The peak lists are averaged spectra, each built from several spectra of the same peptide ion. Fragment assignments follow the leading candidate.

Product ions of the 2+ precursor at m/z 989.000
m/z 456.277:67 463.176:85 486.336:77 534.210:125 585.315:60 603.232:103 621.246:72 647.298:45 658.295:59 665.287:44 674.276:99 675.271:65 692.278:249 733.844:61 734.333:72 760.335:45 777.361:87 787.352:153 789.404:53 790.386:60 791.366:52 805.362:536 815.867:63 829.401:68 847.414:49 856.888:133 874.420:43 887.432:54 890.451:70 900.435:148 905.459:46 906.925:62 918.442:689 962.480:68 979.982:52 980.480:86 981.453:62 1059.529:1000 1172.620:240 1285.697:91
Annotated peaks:
486.336,y4
905.459,y7 +C[+57.0215]C[+57.0215]V
962.480,y8 +G
1059.529,y9 +P
1172.620,y10 +L
1285.697,y11 +L
463.176,b4
534.210,b5 +A
621.246,b6 +S
692.278,b7 +A
805.362,b8 +L
918.442,b9 +L
603.232,b6-H2O
674.276,b7-H2O
787.352,b8-H2O
900.435,b9-H2O
777.361,a8
890.451,a9
979.982,parent-H2O²⁺
980.480,parent-NH3²⁺
675.271,b7-H2O+i
Best match: FGEEASALLPGC[+57.0215]C[+57.0215]VVVLR (confidence 0.99)
PTMs: carbamidomethylation on C12 and carbamidomethylation on C13
Molecular formula: C86H141N23O26S2
Calculated monoisotopic mass: 1975.9860 Da
Order taken from the database: F1-E4, C12-V14, V15-R18

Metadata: Organism of origin: Zea mays. Note that fragmentation was by CID.